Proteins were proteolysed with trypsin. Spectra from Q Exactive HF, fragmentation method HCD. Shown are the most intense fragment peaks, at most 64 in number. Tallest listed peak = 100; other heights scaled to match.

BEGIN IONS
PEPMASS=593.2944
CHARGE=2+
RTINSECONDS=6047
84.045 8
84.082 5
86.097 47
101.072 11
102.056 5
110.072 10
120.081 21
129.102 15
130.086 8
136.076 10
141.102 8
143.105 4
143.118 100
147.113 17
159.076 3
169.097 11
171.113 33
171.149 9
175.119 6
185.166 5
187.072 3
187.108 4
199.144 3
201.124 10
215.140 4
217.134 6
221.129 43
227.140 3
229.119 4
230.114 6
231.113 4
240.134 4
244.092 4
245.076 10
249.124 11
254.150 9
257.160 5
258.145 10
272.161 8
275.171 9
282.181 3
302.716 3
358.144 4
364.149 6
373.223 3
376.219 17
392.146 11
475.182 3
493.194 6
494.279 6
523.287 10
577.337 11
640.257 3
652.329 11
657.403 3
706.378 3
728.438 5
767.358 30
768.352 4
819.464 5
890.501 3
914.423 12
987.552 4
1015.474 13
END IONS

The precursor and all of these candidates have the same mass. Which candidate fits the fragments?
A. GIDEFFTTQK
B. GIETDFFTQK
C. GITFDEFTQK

Option C: GITFDEFTQK.

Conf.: 99%
Peak annotations:
143.118 → a2+
86.097 → L/I immonium
221.129 → int. TF-CO
171.113 → b2+
767.358 → y6+
120.081 → F immonium
147.113 → y1+
376.219 → y3+
129.102 → y1-H2O+
1015.474 → y8+
914.423 → y7+
249.124 → int. TF
101.072 → Q immonium
652.329 → y5+
392.146 → int. FDE
245.076 → int. DE
523.287 → y4+
258.145 → y2-NH3+
254.150 → b3-H2O+
275.171 → y2+
272.161 → b3+
130.086 → y1-NH3+
84.045 → E-H2O immonium
364.149 → int. TFD
230.114 → int. TQ
493.194 → int. TFDE
84.082 → K-NH3 immonium
257.160 → y2-H2O+
102.056 → E immonium
231.113 → int. TF-H2O
215.140 → int. IT